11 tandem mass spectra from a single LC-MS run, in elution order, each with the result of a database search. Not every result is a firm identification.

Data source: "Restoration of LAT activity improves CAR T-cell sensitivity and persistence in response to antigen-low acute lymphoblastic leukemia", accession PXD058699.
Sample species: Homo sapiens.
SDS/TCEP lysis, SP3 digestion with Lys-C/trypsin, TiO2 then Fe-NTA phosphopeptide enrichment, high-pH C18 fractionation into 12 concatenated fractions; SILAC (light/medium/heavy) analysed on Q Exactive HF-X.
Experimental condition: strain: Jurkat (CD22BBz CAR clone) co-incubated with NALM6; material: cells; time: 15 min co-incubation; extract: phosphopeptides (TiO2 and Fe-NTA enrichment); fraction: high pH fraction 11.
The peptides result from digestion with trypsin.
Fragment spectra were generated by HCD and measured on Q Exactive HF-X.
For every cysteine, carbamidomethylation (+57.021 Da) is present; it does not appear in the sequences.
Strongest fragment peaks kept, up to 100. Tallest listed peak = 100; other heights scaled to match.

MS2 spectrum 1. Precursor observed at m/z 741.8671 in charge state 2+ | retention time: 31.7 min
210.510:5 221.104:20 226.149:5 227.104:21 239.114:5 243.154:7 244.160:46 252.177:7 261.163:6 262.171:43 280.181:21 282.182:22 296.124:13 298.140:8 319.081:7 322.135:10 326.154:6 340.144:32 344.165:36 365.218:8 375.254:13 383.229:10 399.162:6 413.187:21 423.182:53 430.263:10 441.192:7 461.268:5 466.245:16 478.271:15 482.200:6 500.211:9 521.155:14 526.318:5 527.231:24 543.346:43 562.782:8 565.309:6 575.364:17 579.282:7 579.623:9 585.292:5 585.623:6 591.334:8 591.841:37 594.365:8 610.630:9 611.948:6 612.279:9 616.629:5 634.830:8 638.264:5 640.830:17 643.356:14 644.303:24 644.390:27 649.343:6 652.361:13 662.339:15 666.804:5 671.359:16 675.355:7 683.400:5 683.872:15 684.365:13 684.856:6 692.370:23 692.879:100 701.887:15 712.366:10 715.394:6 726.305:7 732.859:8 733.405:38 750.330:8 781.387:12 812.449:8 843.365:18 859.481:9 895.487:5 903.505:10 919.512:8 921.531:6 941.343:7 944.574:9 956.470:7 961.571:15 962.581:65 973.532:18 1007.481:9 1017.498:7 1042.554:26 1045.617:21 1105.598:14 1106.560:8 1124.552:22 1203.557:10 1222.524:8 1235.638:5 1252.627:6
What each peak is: 280.181 (y2); 466.245 (y4); 565.309 (y5); 733.405 (y7); 962.581 (y9); 640.830 (y11++); 340.144 (b3); 521.155 (b4); 750.330 (b6); 1017.498 (b9); 1203.557 (b11); 666.804 (b12++); 262.171 (y2-H2O); 715.394 (y7-H2O); 944.574 (y9-H2O); 1045.617 (y10-H3PO4); 591.841 (y11-H3PO4++); 322.135 (b3-H2O); 423.182 (b4-H3PO4); 652.361 (b6-H3PO4); 919.512 (b9-H3PO4); 692.879 (prec-H3PO4++); 732.859 (prec-H2O++)
First choice: AMHT[Phospho]PK[Label:2H(4)]PAVGEEK[Label:2H(4)] (prob. 99%)
Chemical formula: C60H92[2H]8N17O22PS

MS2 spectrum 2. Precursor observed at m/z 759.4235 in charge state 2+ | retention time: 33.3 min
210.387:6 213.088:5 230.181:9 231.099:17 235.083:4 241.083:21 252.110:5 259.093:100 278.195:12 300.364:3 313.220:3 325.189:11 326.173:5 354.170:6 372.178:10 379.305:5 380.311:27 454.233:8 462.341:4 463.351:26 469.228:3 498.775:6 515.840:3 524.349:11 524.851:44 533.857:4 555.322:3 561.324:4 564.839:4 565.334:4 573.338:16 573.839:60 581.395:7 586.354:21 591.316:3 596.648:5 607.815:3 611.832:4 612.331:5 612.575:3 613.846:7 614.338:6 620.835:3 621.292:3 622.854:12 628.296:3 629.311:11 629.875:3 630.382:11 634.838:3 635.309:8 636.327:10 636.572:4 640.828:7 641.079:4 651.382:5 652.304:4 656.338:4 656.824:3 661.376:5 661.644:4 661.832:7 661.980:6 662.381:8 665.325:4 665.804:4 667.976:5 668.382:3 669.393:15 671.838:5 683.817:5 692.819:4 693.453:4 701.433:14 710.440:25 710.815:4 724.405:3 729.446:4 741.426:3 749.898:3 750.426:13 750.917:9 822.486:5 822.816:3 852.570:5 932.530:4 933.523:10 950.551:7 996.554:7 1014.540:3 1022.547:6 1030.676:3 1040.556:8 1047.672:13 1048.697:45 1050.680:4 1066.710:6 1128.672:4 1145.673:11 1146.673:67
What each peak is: 380.311 (y3); 561.324 (y4); 693.453 (y5); 822.486 (y6); 950.551 (y7); 1146.673 (y9); 573.839 (y9++); 630.382 (y10++); 259.093 (b2); 372.178 (b3); 469.228 (b4); 463.351 (y4-H3PO4); 852.570 (y7-H3PO4); 932.530 (y7-H2O); 933.523 (y7-NH3); 1048.697 (y9-H3PO4); 1128.672 (y9-H2O); 524.851 (y9-H3PO4++); 564.839 (y9-H2O++); 581.395 (y10-H3PO4++); 241.083 (b2-H2O); 354.170 (b3-H2O); 1040.556 (b9-H3PO4); 231.099 (a2); 710.440 (prec-H3PO4++); 750.426 (prec-H2O++); 750.917 (prec-NH3++); 230.181 (int PK[Label:2H(4)]); 325.189 (int PVQ); 454.233 (int PVQE); 586.354 (int PVQEK[Label:2H(4)])
First choice: EEIPVQEK[Label:2H(4)]T[Phospho]PK[Label:2H(4)]K[Label:2H(4)] (prob. 99%)
Chemical formula: C63H97[2H]12N16O24P

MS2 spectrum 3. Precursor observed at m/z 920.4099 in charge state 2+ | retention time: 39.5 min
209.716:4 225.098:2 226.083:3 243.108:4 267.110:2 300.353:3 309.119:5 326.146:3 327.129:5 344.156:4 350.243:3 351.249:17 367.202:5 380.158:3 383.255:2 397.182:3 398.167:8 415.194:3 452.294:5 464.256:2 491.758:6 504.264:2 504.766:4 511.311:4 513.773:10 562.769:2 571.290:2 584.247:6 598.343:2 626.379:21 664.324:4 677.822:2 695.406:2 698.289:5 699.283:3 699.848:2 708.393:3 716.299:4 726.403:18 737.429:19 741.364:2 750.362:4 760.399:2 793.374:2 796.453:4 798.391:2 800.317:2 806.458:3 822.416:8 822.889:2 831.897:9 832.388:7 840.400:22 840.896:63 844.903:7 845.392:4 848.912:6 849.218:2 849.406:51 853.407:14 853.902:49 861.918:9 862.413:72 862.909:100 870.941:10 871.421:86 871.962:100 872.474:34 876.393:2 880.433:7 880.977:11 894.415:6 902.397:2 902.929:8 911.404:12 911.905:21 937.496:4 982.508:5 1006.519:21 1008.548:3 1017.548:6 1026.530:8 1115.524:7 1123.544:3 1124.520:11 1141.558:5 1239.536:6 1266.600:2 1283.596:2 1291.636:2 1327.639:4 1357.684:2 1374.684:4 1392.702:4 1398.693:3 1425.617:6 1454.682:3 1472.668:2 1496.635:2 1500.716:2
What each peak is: 367.202 (y3); 626.379 (y5); 793.374 (y6); 894.415 (y7); 1124.520 (y9); 1239.536 (y10); 1425.617 (y11); 1496.635 (y12); 243.108 (b2); 344.156 (b3); 415.194 (b4); 716.299 (b6); 511.311 (y4-H2O); 695.406 (y6-H3PO4); 796.453 (y7-H3PO4); 1026.530 (y9-H3PO4); 513.773 (y9-H3PO4++); 1141.558 (y10-H3PO4); 571.290 (y10-H3PO4++); 1327.639 (y11-H3PO4); 664.324 (y11-H3PO4++); 1398.693 (y12-H3PO4); 699.848 (y12-H3PO4++); 750.362 (y13-H3PO4++); 225.098 (b2-H2O); 226.083 (b2-NH3); 326.146 (b3-H2O); 327.129 (b3-NH3); 397.182 (b4-H2O); 398.167 (b4-NH3); 584.247 (b5-NH3); 698.289 (b6-H2O); 800.317 (b7-NH3); 871.421 (prec-H3PO4++); 911.404 (prec-H2O++); 911.905 (prec-H2O++ isotope)
First choice: QNTAWDTETS[Phospho]PR[Label:13C(6)]GER[Label:13C(6)] (prob. 90%); alternatively QNTAWDTET[Phospho]SPR[Label:13C(6)]GER[Label:13C(6)] (prob. 5%)
Chemical formula: C59[13C]12H111N24O31P

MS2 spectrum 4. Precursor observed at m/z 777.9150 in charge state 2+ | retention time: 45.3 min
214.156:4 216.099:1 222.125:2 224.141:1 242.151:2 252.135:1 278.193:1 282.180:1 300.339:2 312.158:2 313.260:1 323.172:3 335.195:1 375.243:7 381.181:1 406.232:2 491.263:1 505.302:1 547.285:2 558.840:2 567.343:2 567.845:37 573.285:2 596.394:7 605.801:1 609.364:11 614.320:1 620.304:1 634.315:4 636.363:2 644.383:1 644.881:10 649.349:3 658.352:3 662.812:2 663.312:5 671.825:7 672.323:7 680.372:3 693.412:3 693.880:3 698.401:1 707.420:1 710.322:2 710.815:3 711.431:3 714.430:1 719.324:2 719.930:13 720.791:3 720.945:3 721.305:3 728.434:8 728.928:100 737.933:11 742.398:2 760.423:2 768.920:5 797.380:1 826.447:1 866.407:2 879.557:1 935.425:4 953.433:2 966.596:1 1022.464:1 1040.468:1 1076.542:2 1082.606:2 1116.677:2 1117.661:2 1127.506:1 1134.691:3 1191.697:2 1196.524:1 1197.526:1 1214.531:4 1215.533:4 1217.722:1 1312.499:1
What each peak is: 278.193 (y2); 375.243 (y3); 879.557 (y8); 966.596 (y9); 1134.691 (y11); 567.845 (y11++); 658.352 (y12++); 693.880 (y13++); 742.398 (y14++); 1116.677 (y11-H2O); 1117.661 (y11-NH3); 558.840 (y11-H2O++); 1217.722 (y12-H3PO4); 609.364 (y12-H3PO4++); 649.349 (y12-H2O++); 644.881 (y13-H3PO4++); 693.412 (y14-H3PO4++); 222.125 (b3-H2O); 323.172 (b4-H3PO4); 491.263 (b6-H3PO4); 1082.606 (b12-H3PO4); 728.928 (prec-H3PO4++); 768.920 (prec-H2O++)
First choice: APAT[Phospho]PASATLGR[Label:13C(6)]PPR[Label:13C(6)] (prob. 99%)
Chemical formula: C51[13C]12H108N21O22P

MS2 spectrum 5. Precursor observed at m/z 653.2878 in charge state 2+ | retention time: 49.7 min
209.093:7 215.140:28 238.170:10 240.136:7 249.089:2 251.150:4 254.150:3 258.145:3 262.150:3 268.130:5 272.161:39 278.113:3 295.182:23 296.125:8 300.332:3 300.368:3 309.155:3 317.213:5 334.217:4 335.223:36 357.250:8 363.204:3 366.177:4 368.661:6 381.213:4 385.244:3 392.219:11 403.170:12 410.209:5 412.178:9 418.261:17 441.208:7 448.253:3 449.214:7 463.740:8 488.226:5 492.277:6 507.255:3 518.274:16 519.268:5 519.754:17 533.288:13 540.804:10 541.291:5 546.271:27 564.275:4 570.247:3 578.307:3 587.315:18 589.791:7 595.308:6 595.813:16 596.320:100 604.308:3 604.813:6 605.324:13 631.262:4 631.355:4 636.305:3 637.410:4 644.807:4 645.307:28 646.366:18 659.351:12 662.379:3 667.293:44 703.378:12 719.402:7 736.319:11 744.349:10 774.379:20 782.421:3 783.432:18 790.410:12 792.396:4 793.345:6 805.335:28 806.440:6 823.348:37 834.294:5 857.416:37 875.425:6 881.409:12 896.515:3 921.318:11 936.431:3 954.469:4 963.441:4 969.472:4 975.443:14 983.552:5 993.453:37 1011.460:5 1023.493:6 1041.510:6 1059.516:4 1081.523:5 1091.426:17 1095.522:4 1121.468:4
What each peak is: 295.182 (y2); 410.209 (y3); 570.247 (y4); 667.293 (y5); 834.294 (y6); 921.318 (y7); 1091.426 (y9); 215.140 (b2); 272.161 (b3); 385.244 (b4); 736.319 (b7); 368.661 (y6-H3PO4++); 823.348 (y7-H3PO4); 412.178 (y7-H3PO4++); 936.431 (y8-H3PO4); 993.453 (y9-H3PO4); 254.150 (b3-H2O); 541.291 (b6-H3PO4); 357.250 (a4); 240.136 (int GLS-H2O); 258.145 (int GLS)
First choice: TLGLSS[Phospho]PCDNR[Label:13C(6)] (prob. 98%)
Chemical formula: C42[13C]6H83N16O22PS

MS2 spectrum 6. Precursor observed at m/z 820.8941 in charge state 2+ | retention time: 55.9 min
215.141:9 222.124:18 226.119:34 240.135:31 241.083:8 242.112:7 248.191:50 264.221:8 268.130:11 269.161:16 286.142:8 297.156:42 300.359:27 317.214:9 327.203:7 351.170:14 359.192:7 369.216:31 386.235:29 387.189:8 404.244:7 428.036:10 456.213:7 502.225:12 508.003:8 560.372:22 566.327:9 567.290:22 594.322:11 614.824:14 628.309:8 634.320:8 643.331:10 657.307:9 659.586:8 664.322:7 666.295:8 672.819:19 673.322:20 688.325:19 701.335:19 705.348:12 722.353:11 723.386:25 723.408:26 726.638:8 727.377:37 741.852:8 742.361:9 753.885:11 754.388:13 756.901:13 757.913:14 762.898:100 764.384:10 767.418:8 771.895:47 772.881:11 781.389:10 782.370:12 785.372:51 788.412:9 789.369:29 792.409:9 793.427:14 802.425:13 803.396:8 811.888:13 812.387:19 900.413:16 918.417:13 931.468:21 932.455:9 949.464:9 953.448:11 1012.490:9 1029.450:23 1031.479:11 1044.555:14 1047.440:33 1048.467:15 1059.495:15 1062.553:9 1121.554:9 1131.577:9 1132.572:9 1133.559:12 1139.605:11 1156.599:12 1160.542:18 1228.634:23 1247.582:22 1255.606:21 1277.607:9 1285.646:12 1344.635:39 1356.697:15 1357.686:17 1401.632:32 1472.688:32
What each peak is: 248.191 (y2); 502.225 (y4); 688.325 (y6); 789.369 (y7); 918.417 (y8); 1047.440 (y9); 1160.542 (y10); 1247.582 (y11); 1344.635 (y12); 672.819 (y12++); 1401.632 (y13); 701.335 (y13++); 1472.688 (y14); 785.372 (y15++); 240.135 (b3); 297.156 (b4); 594.322 (b7); 953.448 (b10); 317.214 (y3-H3PO4); 404.244 (y4-H3PO4); 900.413 (y8-H2O); 949.464 (y9-H3PO4); 1029.450 (y9-H2O); 1062.553 (y10-H3PO4); 222.124 (b3-H2O); 705.348 (b8-H2O); 1121.554 (b12-H2O); 269.161 (a4); 566.327 (a7); 771.895 (prec-H3PO4++); 811.888 (prec-H2O++); 812.387 (prec-NH3++); 226.119 (int PAG); 242.112 (int GPS); 657.307 (int PSLEET); 673.322 (y12++ isotope)
First choice: APAGPSLEETSVSS[Phospho]PK[Label:2H(4)] (prob. 95%)
Chemical formula: C66H106[2H]4N17O29P

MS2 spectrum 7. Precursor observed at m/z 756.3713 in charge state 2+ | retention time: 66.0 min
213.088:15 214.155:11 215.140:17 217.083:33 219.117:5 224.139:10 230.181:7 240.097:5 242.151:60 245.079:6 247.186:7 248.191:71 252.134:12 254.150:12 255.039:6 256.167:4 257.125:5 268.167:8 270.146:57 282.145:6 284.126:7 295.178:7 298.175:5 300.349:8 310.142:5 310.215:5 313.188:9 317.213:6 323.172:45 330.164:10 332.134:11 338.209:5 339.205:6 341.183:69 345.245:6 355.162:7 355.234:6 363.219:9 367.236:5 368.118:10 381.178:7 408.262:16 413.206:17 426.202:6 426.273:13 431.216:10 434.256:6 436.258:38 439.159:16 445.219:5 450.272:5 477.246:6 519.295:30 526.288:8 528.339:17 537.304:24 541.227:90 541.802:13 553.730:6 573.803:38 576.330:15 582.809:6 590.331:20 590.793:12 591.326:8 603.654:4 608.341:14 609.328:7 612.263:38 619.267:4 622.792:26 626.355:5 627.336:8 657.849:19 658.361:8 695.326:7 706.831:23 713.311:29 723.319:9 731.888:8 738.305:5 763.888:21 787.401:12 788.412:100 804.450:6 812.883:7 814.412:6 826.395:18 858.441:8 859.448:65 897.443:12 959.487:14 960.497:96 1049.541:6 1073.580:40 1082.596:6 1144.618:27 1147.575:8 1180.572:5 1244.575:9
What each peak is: 248.191 (y2); 363.219 (y3); 434.256 (y4); 576.330 (y6); 788.412 (y8); 859.448 (y9); 960.497 (y10); 1073.580 (y11); 1144.618 (y12); 255.039 (b2); 439.159 (b4); 230.181 (y2-H2O); 270.146 (b3-H3PO4); 341.183 (b4-H3PO4); 626.355 (b7-H3PO4); 284.126 (int APD); 355.162 (int APDA); 426.202 (int PDAAA); 541.227 (int PDAAAD)
First choice: SS[Phospho]IALTAPDAAADPK[Label:2H(4)] (prob. 55%); alternatively S[Phospho]SIALTAPDAAADPK[Label:2H(4)] (prob. 45%)

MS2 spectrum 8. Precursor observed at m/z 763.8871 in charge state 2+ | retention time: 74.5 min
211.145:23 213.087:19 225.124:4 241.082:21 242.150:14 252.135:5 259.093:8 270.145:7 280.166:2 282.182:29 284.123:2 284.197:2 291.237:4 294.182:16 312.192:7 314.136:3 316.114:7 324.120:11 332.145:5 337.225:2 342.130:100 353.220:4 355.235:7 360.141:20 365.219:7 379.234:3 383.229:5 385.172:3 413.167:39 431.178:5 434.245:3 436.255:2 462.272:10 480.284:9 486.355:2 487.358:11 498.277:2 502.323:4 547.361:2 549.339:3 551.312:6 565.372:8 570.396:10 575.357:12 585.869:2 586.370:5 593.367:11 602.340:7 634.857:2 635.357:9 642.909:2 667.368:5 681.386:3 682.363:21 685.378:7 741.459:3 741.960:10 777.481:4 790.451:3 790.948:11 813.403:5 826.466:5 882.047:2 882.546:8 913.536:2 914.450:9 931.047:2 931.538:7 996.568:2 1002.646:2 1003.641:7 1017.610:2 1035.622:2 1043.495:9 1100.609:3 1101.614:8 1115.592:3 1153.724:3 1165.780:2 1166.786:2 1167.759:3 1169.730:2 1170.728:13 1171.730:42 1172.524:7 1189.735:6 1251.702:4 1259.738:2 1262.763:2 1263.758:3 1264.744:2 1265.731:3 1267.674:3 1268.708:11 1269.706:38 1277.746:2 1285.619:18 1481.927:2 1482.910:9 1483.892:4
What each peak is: 498.277 (y4); 682.363 (y6); 813.403 (y7); 914.450 (y8); 1043.495 (y9); 1285.619 (y11); 242.150 (b2); 355.235 (b3); 225.124 (b2-NH3); 337.225 (b3-H2O)
First choice: LQLEETMPSPYGR[Label:13C(6)] (prob. 90%)
Chemical formula: C60[13C]6H105N17O22S

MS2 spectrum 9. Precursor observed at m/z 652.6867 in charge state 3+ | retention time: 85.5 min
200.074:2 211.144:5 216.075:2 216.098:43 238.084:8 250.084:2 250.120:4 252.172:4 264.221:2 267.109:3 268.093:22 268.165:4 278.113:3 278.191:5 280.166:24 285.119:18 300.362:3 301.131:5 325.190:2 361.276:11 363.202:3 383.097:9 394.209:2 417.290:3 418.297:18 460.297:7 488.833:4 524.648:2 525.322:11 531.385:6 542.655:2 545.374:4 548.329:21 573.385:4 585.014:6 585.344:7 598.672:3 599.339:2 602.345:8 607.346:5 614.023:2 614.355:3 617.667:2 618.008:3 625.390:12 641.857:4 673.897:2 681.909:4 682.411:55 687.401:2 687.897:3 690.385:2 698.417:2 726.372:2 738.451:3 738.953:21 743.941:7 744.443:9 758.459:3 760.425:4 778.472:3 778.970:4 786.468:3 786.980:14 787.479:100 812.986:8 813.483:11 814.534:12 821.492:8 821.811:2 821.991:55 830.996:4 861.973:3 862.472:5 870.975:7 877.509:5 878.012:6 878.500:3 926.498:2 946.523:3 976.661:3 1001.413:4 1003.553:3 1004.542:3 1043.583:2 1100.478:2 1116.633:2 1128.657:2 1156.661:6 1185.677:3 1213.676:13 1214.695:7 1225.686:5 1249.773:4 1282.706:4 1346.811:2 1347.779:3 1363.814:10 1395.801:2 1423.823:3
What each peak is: 264.221 (y2); 361.276 (y3); 418.297 (y4); 531.385 (y5); 814.534 (y8); 976.661 (y9); 488.833 (y9++); 545.374 (y10++); 1249.773 (y11); 625.390 (y11++); 1363.814 (y12); 682.411 (y12++); 738.953 (y13++); 787.479 (y14++); 525.322 (y14+++); 870.975 (y15++); 216.098 (b2); 383.097 (b3); 673.897 (y12-NH3++); 778.472 (y14-H2O++); 778.970 (y14-NH3++); 821.991 (y15-H3PO4++); 861.973 (y15-H2O++); 862.472 (y15-NH3++); 926.498 (y16-NH3++); 285.119 (b3-H3PO4); 211.144 (int PI); 268.165 (int LGP); 325.190 (int PIN); 460.297 (int IR[Label:13C(6)]PS); 760.425 (int PINCIR[Label:13C(6)])
First choice: SQS[Phospho]PINCIR[Label:13C(6)]PSVLGPLK[Label:2H(4)] (prob. 99%)
Chemical formula: C75[13C]6H137[2H]4N24O27PS

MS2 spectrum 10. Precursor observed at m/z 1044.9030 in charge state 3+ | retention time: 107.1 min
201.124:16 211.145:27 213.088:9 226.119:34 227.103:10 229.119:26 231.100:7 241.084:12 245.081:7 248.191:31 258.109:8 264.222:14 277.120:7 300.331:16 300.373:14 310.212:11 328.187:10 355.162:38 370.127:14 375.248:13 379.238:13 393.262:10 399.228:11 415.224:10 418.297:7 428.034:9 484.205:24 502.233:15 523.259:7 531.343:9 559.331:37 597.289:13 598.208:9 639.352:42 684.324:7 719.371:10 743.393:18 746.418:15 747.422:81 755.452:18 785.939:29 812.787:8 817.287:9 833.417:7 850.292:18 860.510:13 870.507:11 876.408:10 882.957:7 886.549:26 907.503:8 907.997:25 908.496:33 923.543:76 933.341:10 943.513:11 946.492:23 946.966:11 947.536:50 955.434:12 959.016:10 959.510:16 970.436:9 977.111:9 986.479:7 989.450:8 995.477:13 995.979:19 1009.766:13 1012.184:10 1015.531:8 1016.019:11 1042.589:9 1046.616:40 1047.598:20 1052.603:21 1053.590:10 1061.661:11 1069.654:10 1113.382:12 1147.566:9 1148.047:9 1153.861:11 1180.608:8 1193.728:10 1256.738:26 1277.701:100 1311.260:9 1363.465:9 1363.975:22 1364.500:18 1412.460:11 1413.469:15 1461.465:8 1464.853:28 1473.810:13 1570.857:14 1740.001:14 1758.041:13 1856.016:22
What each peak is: 375.248 (y3); 559.331 (y5); 755.452 (y7); 923.543 (y9); 1277.701 (y12); 639.352 (y12++); 1473.810 (y14); 1570.857 (y15); 785.939 (y15++); 229.119 (b2); 328.187 (b3); 415.224 (b4); 886.549 (b8); 1193.728 (b11); 1856.016 (b17); 1464.853 (b14-H3PO4); 1758.041 (b17-H3PO4); 1180.608 (b22-H2O++); 201.124 (a2); 310.212 (int PVL); 355.162 (int PQE)
First choice: VEVSPVLR[Label:13C(6)]PPITTS[Phospho]PPVPQEPAPVPSPPR[Label:13C(6)] (prob. 55%); alternatively VEVSPVLR[Label:13C(6)]PPIT[Phospho]TSPPVPQEPAPVPSPPR[Label:13C(6)] (prob. 25%); alternatively VEVSPVLR[Label:13C(6)]PPITT[Phospho]SPPVPQEPAPVPSPPR[Label:13C(6)] (prob. 10%)

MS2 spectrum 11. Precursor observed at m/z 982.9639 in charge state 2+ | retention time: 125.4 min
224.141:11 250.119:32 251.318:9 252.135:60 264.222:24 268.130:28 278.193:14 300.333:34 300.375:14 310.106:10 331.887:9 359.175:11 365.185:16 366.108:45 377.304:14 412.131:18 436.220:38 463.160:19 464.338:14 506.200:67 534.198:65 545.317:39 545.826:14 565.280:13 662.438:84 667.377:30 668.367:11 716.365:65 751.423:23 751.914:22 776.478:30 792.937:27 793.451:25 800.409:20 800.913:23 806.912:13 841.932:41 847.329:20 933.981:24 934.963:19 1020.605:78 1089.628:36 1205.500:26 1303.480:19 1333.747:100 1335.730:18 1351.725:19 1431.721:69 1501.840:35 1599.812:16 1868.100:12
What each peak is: 264.222 (y2); 377.304 (y3); 464.338 (y4); 662.438 (y6); 776.478 (y7); 1020.605 (y9); 1431.721 (y12); 716.365 (y12++); 1599.812 (y14); 800.409 (y14++); 366.108 (b3); 463.160 (b4); 534.198 (b5); 1303.480 (b11); 1089.628 (y10-H3PO4); 545.317 (y10-H3PO4++); 1333.747 (y12-H3PO4); 667.377 (y12-H3PO4++); 1501.840 (y14-H3PO4); 751.423 (y14-H3PO4++); 841.932 (y15-H2O++); 268.130 (b3-H3PO4); 365.185 (b4-H3PO4); 436.220 (b5-H3PO4); 1205.500 (b11-H3PO4); 506.200 (a5); 800.913 (y14++ isotope)
First choice: S[Phospho]PTPAPFS[Phospho]PFNPTSLIK[Label:2H(4)] (prob. 70%); alternatively SPT[Phospho]PAPFS[Phospho]PFNPTSLIK[Label:2H(4)] (prob. 25%)